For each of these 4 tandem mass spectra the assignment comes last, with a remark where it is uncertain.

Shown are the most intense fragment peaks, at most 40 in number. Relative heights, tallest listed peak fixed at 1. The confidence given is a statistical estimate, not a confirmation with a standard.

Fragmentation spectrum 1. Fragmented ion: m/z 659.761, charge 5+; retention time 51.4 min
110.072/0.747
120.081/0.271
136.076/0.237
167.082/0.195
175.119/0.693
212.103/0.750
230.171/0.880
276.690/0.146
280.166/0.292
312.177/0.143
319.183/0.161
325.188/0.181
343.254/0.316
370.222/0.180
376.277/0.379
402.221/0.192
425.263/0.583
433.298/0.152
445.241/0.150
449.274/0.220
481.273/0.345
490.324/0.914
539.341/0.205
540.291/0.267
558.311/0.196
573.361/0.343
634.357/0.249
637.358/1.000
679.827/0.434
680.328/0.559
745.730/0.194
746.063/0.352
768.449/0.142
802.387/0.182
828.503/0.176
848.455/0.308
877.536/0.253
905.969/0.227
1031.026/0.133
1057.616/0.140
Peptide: (tmt)-LFM(ox)PNLVPPK(tmt)IPDGERVDFDDIHR
Chance of being right: 0.90
Ion assignments: 110.072 [Imm-H], 120.081 [Imm-F], 175.119 [y1], 212.103 [int(PN)], 230.171 [tag ion], 312.177 [y2], 325.188 [int(PNL)], 343.254 [b1], 425.263 [y3], 490.324 [b2], 540.291 [y4], 573.361 [b3-CH4SO], 637.358 [b3], 679.827 [y11 2+], 680.328 [y11 2+ 13C], 745.730 [y17 3+], 746.063 [y17 3+ 13C], 802.387 [y6], 848.455 [b5], 877.536 [int(PPK(tmt)IPD)]

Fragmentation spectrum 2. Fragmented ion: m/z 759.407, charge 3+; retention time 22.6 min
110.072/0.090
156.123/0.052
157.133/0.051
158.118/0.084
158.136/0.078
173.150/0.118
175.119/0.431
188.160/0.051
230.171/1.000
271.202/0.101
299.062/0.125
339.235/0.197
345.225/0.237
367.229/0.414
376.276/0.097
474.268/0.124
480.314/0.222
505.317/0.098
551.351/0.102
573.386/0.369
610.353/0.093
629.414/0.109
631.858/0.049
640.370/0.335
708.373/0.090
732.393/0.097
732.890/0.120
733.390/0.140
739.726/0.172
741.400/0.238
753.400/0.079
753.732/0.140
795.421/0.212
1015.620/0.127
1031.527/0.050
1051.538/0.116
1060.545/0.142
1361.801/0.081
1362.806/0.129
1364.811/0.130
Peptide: (tmt)-HIAEDSDRK(tmt)YEEVAR
Chance of being right: 0.99
Ion assignments: 110.072 [Imm-H], 175.119 [y1], 230.171 [tag ion], 339.235 [a1], 345.225 [y3], 367.229 [b1], 474.268 [y4], 480.314 [b2], 551.351 [b3], 631.858 [y8-NH3 2+], 640.370 [y8 2+], 732.393 [y10-H2O 2+], 732.890 [y10-NH3 2+], 733.390 [y10-NH3 2+ 13C], 741.400 [y10 2+], 753.400 [parent-H2O 3+], 753.732 [parent-NH3 3+], 795.421 [b5]

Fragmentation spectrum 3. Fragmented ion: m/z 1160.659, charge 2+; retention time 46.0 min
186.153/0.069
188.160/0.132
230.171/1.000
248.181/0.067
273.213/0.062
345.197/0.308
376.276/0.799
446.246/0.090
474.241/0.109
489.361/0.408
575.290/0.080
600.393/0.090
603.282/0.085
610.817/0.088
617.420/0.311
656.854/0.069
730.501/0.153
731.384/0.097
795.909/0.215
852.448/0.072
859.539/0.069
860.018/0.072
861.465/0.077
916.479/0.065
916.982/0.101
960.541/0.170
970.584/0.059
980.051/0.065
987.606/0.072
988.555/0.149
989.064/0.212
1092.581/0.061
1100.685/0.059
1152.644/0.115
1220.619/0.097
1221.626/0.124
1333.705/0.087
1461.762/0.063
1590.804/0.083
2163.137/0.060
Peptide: (tmt)-DEEK(tmt)MELQEIQLK(tmt)
Chance of being right: 0.50
Could also be: (tmt)-DEEK(tmt)MEIQEIQLK(tmt) (0.50)
Ion assignments, taking the likeliest candidate: 230.171 [tag ion], 345.197 [b1], 376.276 [y1], 446.246 [a2], 474.241 [b2], 489.361 [y2], 575.290 [a3], 600.393 [y3-NH3], 603.282 [b3], 610.817 [b6 2+], 617.420 [y3], 730.501 [y4], 731.384 [b8 2+], 795.909 [b9 2+], 852.448 [b10 2+], 859.539 [y5], 916.479 [b11 2+], 916.982 [b11 2+ 13C], 960.541 [b4], 970.584 [y6-NH3], 980.051 [y12-NH3 2+], 987.606 [y6], 988.555 [y12 2+], 989.064 [y12 2+ 13C], 1100.685 [y7], 1220.619 [b6], 1221.626 [b6 13C], 1333.705 [b7], 1461.762 [b8], 1590.804 [b9]

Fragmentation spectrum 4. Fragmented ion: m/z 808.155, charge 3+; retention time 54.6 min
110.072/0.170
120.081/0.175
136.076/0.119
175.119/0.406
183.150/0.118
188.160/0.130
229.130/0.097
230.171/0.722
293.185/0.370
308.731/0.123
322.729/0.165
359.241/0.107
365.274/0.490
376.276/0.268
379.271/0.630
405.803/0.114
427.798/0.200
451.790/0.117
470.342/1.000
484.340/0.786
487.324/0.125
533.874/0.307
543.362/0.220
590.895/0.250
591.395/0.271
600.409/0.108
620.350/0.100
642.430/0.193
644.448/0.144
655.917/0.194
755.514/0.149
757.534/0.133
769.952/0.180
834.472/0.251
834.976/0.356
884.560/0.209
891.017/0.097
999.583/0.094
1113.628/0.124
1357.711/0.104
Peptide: (tmt)-GK(tmt)LPIVNENDELVAIIAR
Chance of being right: 0.99
Ion assignments: 175.119 [y1], 229.130 [y2-NH3], 230.171 [tag ion], 322.729 [b2 2+], 359.241 [y3], 379.271 [b3 2+], 427.798 [b4 2+], 484.340 [b5 2+], 533.874 [b6 2+], 543.362 [y5], 590.895 [b7 2+], 591.395 [b7 2+ 13C], 642.430 [y6], 644.448 [b2], 755.514 [y7], 757.534 [b3], 769.952 [b10 2+], 834.472 [b11 2+], 834.976 [b11 2+ 13C], 884.560 [y8], 891.017 [b12 2+], 999.583 [y9], 1113.628 [y10]

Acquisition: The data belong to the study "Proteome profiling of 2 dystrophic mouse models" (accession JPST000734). Sample species: Mus musculus. Digested with trypsin. MS2 spectra: HCD, acquired on Q Exactive.